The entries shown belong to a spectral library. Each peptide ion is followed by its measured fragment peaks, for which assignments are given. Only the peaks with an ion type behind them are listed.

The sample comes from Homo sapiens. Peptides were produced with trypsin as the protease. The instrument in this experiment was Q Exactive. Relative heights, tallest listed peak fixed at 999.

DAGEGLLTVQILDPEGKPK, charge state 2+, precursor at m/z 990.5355
187.072 141 b2
227.100 102 int(PE)
244.093 166 b3
244.166 390 y2
412.219 372 int(PEGK)
515.246 112 a6
543.239 169 b6
655.375 999 y6
739.363 129 b8-H2O
770.398 178 y7
883.482 142 y8
996.568 165 y9
1107.587 142 y10-NH3
1124.609 192 y10
1223.685 145 y11
1437.812 149 y13
Match confidence: near certain, 99%